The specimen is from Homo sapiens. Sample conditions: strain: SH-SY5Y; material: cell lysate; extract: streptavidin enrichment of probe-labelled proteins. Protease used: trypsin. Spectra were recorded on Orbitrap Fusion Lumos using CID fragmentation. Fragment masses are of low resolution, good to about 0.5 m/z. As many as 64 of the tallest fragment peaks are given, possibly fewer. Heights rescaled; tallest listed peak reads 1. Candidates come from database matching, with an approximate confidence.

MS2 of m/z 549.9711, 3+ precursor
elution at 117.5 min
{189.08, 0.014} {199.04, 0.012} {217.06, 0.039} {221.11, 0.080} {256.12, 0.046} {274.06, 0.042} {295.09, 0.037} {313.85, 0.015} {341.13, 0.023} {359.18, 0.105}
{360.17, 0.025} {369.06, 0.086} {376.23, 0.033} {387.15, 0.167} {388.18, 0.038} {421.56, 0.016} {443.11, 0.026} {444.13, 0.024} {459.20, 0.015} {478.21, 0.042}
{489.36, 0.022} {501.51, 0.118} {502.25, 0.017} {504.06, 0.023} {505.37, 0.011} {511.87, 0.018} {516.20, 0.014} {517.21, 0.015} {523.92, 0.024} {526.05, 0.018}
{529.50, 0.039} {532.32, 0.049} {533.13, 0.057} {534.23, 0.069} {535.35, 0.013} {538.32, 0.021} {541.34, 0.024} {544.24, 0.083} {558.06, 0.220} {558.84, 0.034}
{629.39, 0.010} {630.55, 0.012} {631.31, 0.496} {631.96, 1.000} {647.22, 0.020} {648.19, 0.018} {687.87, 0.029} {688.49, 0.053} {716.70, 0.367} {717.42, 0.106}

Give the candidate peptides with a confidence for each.
DTGIFLDLM(ox)HLK(tmt) (0.99)

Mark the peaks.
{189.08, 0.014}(?) {199.04, 0.012}(?) {217.06, 0.039}(b2) {221.11, 0.080}(?) {256.12, 0.046}(b3-18) {274.06, 0.042}(b3) {295.09, 0.037}(?) {313.85, 0.015}(?) {341.13, 0.023}(?) {359.18, 0.105}(y1-17 or a4)
{360.17, 0.025}(?) {369.06, 0.086}(b4-18) {376.23, 0.033}(y1) {387.15, 0.167}(b4) {388.18, 0.038}(b4 isotope) {421.56, 0.016}(?) {443.11, 0.026}(?) {444.13, 0.024}(?) {459.20, 0.015}(?) {478.21, 0.042}(?)
{489.36, 0.022}(y2) {501.51, 0.118}(y6^2+) {502.25, 0.017}(?) {504.06, 0.023}(?) {505.37, 0.011}(?) {511.87, 0.018}(?) {516.20, 0.014}(?) {517.21, 0.015}(?) {523.92, 0.024}(?) {526.05, 0.018}(?)
{529.50, 0.039}(?) {532.32, 0.049}(?) {533.13, 0.057}(?) {534.23, 0.069}(b5) {535.35, 0.013}(b5 isotope) {538.32, 0.021}(?) {541.34, 0.024}(?) {544.24, 0.083}(p-18^3+) {558.06, 0.220}(y7^2+) {558.84, 0.034}(?)
{629.39, 0.010}(?) {630.55, 0.012}(?) {631.31, 0.496}(y8^2+) {631.96, 1.000}(?) {647.22, 0.020}(?) {648.19, 0.018}(?) {687.87, 0.029}(y9^2+) {688.49, 0.053}(?) {716.70, 0.367}(y10^2+) {717.42, 0.106}(?)

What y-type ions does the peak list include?
y1, y2, y6, y7, y8, y9 and y10.